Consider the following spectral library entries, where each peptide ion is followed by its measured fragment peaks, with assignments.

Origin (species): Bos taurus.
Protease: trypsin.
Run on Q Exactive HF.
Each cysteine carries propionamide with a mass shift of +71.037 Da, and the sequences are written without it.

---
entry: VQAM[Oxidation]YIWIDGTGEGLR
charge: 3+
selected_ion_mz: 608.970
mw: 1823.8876
Mz: [129.102, 130.066, 136.076, 147.113, 159.091, 175.119, 183.113, 183.149, 187.087, 201.122, 211.108, 215.139, 219.081, 223.107, 228.134, 229.118, 242.149, 267.150, 272.175, 303.576, 345.224, 355.234, 381.210, 382.143, 415.198, 446.206, 531.288, 577.802, 581.279, 606.251, 623.293, 632.337, 658.354, 660.830, 665.329, 666.324, 672.334, 689.356, 704.388, 705.400, 710.331, 717.379, 722.356, 723.340, 746.390, 747.396, 748.399, 786.372, 787.363, 789.404, 804.383, 862.483, 874.500, 875.490, 876.505, 877.435, 899.451, 908.431, 917.466, 923.450, 975.570, 976.522, 988.580, 1085.528]
h: [110, 138, 296, 170, 748, 320, 91, 99, 137, 345, 134, 150, 110, 143, 116, 259, 416, 148, 206, 113, 298, 292, 84, 126, 106, 131, 401, 83, 102, 92, 115, 143, 105, 259, 115, 101, 88, 914, 200, 166, 95, 90, 220, 82, 138, 388, 587, 243, 118, 109, 999, 116, 98, 317, 85, 157, 165, 156, 277, 121, 219, 182, 196, 107]
ion: [null, null, "imm. Y", null, "imm. W", "y1", null, null, null, "internal-ID-CO", "b2-NH3", null, "internal-AM[Oxidation]", null, "b2", "internal-ID", null, null, null, null, "y3", null, null, "internal-AM[Oxidation]Y", "internal-WID", "b4", "y5", null, null, null, null, "y6", "b6-CH4SO", null, null, null, "y7-NH3", "y7", null, null, null, null, "b6", null, null, null, null, "y8-H2O", "y8-NH3", null, "y8", null, null, null, null, null, "y9-H2O", "b7", "y9", null, null, null, null, "y10-H2O"]
Conf.: confident, 99%

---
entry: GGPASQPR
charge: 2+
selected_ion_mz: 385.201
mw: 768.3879
Mz: [54.139, 60.045, 62.032, 70.066, 72.081, 74.060, 84.045, 84.081, 86.097, 87.056, 88.039, 101.071, 102.056, 110.072, 112.087, 115.050, 115.087, 127.087, 129.102, 130.086, 136.076, 141.102, 147.113, 155.082, 166.062, 169.097, 175.119, 181.109, 185.165, 187.144, 192.077, 209.104, 212.103, 218.151, 223.156, 225.097, 226.119, 238.118, 249.097, 251.151, 255.145, 256.128, 267.109, 270.648, 272.172, 277.662, 283.140, 319.174, 322.187, 328.180, 333.188, 349.682, 356.691, 366.178, 367.684, 376.689, 400.231, 448.215, 470.751, 487.262, 540.289, 558.299, 561.300, 655.352]
h: [20, 17, 13, 866, 75, 32, 46, 132, 82, 67, 17, 22, 26, 152, 25, 85, 37, 35, 100, 19, 24, 192, 33, 28, 41, 166, 90, 39, 15, 36, 38, 155, 186, 16, 15, 18, 17, 15, 13, 17, 121, 16, 54, 15, 144, 13, 33, 169, 19, 999, 62, 74, 20, 13, 33, 21, 66, 50, 14, 543, 21, 389, 88, 52]
ion: [null, "imm. S", null, "imm. P", null, null, "imm. Q-NH3", null, null, "a2", null, "imm. Q", null, null, "imm. R-NH3", "b2", null, "internal-GP-CO", null, null, null, "internal-PA-CO", null, "internal-GP", null, "internal-PA", "y1", null, null, null, null, null, "b3", null, null, null, "internal-QP", "internal-PAS-H2O", null, null, "y2-NH3", "internal-PAS", null, "y5-H2O²⁺", "y2", null, "b4", "y6-H2O²⁺", null, "y6²⁺", null, null, "y7²⁺", null, null, "parent-NH3²⁺", "y3", null, null, "y4", "y5-H2O", "y5", null, "y6"]
Conf.: confident, 99%

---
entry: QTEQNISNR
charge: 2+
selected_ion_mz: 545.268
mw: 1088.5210
Mz: [84.045, 84.081, 86.097, 100.814, 101.071, 102.055, 110.072, 129.066, 129.102, 130.086, 131.118, 135.926, 138.055, 147.076, 147.113, 155.082, 156.196, 175.119, 184.109, 185.092, 201.120, 202.053, 203.162, 212.104, 212.957, 212.981, 213.087, 215.139, 219.080, 225.123, 230.113, 240.098, 242.151, 251.150, 258.108, 303.177, 341.147, 342.130, 357.185, 359.161, 376.194, 391.692, 470.194, 480.224, 481.237, 489.278, 527.258, 527.748, 535.774, 536.265, 567.205, 586.288, 603.324, 604.318, 714.344, 721.322, 731.378, 772.318, 832.389, 832.597, 849.388, 860.421, 960.448, 961.466]
h: [114, 405, 522, 46, 203, 197, 91, 48, 318, 66, 155, 48, 199, 43, 131, 53, 51, 295, 93, 178, 52, 108, 46, 145, 97, 99, 138, 64, 96, 82, 115, 72, 125, 151, 62, 168, 100, 77, 58, 65, 540, 46, 70, 128, 64, 197, 200, 151, 130, 999, 50, 55, 328, 63, 60, 66, 160, 94, 58, 47, 256, 193, 98, 94]
ion: ["imm. E-H2O", null, "imm. L/I", null, "a1", "imm. E", null, null, null, null, null, null, null, null, null, null, null, "y1", null, null, null, null, null, "b2-H2O", null, null, "b2-NH3", null, null, null, "b2", "internal-EQ-H2O", null, null, "internal-EQ", null, "b3-H2O", "b3-NH3", "y6-H2O²⁺", "b3", "y3", null, "b4-NH3", null, "y8²⁺", "y4", null, null, null, "parent-H2O²⁺", null, "y5-NH3", "y5", null, "b6", null, "y6", null, null, null, null, "y7", null, "y8"]
Conf.: confident, 99%